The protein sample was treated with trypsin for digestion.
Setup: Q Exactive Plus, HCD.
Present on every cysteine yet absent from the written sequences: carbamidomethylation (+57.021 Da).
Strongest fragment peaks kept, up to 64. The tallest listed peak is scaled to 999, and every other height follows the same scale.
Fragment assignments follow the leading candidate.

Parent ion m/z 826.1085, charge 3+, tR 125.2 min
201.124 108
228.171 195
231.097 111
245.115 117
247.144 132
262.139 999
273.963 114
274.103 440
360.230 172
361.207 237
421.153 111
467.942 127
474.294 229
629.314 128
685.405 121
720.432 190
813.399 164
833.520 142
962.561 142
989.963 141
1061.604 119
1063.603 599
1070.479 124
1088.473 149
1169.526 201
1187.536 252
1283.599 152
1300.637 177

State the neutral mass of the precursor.
First m/z − 1.00728, then × 3: 2475.304 Da.

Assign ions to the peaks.
262.139 → y2
361.207 → y3
474.294 → y4
720.432 → y6
833.520 → y7
962.561 → y8
1063.603 → y9
274.103 → b3
629.314 → b6
1088.473 → b10
1187.536 → b11
1300.637 → b12
245.115 → y2-17
1070.479 → b10-18
1169.526 → b11-18
1283.599 → b12-17
201.124 → int TV
228.171 → int VK
231.097 → int TE
247.144 → int FV
360.230 → int LFV

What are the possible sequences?
SGELELNEDTVLITELFVLVKD (near certain)

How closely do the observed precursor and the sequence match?
Error in ppm: +1.6 (calculated m/z 826.1071).

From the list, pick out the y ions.
y2, y3, y4, y6, y7, y8 and y9.